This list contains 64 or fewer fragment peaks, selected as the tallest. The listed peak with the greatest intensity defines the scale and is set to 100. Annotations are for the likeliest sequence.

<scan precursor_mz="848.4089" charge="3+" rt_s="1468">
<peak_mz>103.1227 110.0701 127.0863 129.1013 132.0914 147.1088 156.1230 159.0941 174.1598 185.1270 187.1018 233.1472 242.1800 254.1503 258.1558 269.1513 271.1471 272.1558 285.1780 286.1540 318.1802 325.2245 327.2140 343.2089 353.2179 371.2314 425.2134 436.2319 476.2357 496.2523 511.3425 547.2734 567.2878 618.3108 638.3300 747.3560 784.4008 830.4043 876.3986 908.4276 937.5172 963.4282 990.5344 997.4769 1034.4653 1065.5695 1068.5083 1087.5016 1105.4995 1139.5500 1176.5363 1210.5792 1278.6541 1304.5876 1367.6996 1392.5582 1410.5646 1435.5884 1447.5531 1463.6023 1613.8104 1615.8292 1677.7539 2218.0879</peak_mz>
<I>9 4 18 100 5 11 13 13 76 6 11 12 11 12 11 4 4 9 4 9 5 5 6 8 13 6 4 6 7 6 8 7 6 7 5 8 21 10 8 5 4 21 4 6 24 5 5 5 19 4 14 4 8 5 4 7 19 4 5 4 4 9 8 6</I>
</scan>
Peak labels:
476.2357	y4
547.2734	y5 +A
618.3108	y6 +A
747.3560	y7 +E
876.3986	y8 +E
963.4282	y9 +S
1034.4653	y10 +A
1105.4995	y11 +A
1176.5363	y12 +A
1304.5876	y14 +GA
1677.7539	y19
185.1270	b2 +LA
272.1558	b3 +S
371.2314	b4 +V
937.5172	b12
1065.5695	b14 +AG
1367.6996	b18
129.1013	y1-H2O
1087.5016	y11-H2O
254.1503	b3-H2O
353.2179	b4-H2O
990.5344	b13-H2O
1278.6541	b17-H2O
425.2134	internal PAGGAA
Rank 1: LASVPAGGAAAAAGSSGAAAASEEAAAEEK, probability 99%
Elemental formula: C104H171N31O43; Explained intensity: 45%; Bonds covered: 16 of 29; Order not fixed by the main ion series: L1-A2, P5-A11, A13-G14, G17-A18, A27-K30

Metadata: Proteolytic enzyme: trypsin.